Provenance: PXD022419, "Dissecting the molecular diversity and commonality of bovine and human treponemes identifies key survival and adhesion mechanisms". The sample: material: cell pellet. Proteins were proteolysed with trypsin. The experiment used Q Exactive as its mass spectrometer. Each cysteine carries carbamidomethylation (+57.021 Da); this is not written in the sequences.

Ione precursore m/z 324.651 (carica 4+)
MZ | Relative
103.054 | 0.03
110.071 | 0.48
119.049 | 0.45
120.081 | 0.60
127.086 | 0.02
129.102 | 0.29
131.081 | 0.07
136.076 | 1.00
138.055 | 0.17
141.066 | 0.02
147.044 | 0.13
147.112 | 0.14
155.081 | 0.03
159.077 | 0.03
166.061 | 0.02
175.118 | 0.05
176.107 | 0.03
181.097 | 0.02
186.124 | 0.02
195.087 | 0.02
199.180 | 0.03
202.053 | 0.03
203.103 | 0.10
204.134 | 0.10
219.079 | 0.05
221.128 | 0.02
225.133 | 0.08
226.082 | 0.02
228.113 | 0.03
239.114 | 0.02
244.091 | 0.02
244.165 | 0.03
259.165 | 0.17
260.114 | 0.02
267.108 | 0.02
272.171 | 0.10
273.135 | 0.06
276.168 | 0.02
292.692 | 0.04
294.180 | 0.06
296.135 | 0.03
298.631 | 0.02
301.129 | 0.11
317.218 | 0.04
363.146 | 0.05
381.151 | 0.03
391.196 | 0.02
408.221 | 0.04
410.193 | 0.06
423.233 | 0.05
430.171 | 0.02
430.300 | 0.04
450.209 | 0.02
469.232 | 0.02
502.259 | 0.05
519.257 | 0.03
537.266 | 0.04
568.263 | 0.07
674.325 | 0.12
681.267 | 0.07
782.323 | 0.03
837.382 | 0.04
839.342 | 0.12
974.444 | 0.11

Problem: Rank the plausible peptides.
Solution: YGTHYHENFK - high

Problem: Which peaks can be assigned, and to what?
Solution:
m/z 110.071: H immonium
m/z 120.081: F immonium
m/z 129.102: y1-H2O
m/z 131.081: internal-GT-CO
m/z 136.076: Y immonium
m/z 141.066: internal-GT-H2O
m/z 147.112: y1
m/z 159.077: internal-GT
m/z 226.082: internal-EN-H2O
m/z 239.114: internal-TH
m/z 244.091: internal-EN
m/z 267.108: internal-HE
m/z 273.135: internal-HY-CO
m/z 276.168: y2-H2O
m/z 294.180: y2
m/z 296.135: internal-GTH
m/z 301.129: internal-HY
m/z 381.151: internal-HEN
m/z 391.196: y3-NH3
m/z 408.221: y3
m/z 410.193: y6-H2O++
m/z 430.171: internal-YHE
m/z 519.257: y4-H2O
m/z 537.266: y4
m/z 674.325: y5
m/z 837.382: y6
m/z 974.444: y7

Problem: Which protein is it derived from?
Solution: 4-hydroxybutyryl-CoA dehydratase/vinylacetyl-CoA-Delta-isomerase (HMPREF9195_01869, A0AA87NQI7, Treponema medium), residues 124 to 133.

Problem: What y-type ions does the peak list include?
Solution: y1, y2, y3, y4, y5, y6 and y7.

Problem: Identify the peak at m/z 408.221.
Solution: m/z 408.221 = y3; the last 3 residues (NFK), charge 1+.